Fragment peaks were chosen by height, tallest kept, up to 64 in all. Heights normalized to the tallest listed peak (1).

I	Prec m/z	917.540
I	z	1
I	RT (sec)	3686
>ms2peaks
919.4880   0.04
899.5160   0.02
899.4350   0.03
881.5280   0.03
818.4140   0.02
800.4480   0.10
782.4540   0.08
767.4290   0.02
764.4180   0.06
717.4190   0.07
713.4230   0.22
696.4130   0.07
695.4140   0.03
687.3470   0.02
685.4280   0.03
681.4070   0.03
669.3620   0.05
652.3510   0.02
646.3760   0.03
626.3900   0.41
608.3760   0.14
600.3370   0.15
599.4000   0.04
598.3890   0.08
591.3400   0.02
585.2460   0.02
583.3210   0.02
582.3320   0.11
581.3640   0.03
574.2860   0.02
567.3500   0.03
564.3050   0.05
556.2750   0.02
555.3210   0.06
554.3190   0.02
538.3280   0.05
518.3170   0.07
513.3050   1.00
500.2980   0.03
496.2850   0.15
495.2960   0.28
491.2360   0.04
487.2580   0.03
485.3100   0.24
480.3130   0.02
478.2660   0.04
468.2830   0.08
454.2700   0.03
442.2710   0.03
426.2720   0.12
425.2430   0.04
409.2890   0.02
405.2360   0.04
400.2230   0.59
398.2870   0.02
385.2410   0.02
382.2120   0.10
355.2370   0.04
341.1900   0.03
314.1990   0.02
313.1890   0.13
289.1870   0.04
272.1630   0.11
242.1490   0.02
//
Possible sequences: {"SIAQIISSV": "98%"}
Chemical formula: C40H72N10O14
Intensity explained: 75%
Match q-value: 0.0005
Source protein: Ras-responsive element-binding protein 1 (RREB1, Q92766)
Position in protein: 1067-1075
Protein's organism: Homo sapiens
Order not shown by the fragments: S1-I2
Fragment assignments: 405.2360 [y4]; 518.3170 [y5]; 646.3760 [y6]; 717.4190 [y7]; 272.1630 [b3]; 400.2230 [b4]; 513.3050 [b5]; 626.3900 [b6]; 713.4230 [b7]; 800.4480 [b8]; 500.2980 [y5-H2O]; 382.2120 [b4-H2O]; 495.2960 [b5-H2O]; 496.2850 [b5-NH3]; 608.3760 [b6-H2O]; 695.4140 [b7-H2O]; 782.4540 [b8-H2O]; 485.3100 [a5]; 598.3890 [a6]; 685.4280 [a7]; 899.5160 [precursor-H2O]; 242.1490 [QI internal]; 313.1890 [IAQ internal]; 355.2370 [QII internal]; 426.2720 [IAQI internal]; 442.2710 [QIIS internal]; 599.4000 [a6 13C]

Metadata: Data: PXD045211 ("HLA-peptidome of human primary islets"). The sample was taken from Homo sapiens. Note that the peptides were measured with no protease digestion. The mass spectrometer was timsTOF SCP.